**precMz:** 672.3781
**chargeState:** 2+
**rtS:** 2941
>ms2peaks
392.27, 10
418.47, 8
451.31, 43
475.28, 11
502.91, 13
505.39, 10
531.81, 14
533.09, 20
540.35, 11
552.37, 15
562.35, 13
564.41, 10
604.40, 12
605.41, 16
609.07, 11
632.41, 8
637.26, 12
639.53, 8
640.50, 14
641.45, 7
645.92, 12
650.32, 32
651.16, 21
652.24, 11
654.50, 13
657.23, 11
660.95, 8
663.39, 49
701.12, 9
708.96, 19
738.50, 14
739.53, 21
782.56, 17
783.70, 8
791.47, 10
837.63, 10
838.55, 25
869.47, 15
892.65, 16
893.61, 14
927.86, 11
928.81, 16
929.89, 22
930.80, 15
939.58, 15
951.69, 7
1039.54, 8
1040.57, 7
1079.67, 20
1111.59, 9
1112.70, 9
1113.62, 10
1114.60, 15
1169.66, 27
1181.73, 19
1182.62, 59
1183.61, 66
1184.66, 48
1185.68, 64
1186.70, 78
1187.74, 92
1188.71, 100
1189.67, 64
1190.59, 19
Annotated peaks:
* 475.28 = b2
* 562.35 = b3
* 663.39 = parent-H2O²⁺
* 782.56 = y6
* 783.70 = y6 13C
* 838.55 = b5
* 869.47 = y7
* 939.58 = b6
* 1169.66 = b8
Proposed peptide: [+304.2071]-GLSLYTTER
ID confidence: moderate, 80%
Runners-up: none

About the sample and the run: The sample is from Homo sapiens. The sample: material: retina (macular punch inferior to fovea); mixed in multiplex: post-mortem interval 12 h and 18 h, 7 donors; fraction: high pH fraction 26% acetonitrile. Digested with trypsin. Measured on Orbitrap Eclipse (CID). The fragment scans are low resolution (about ±0.5 m/z).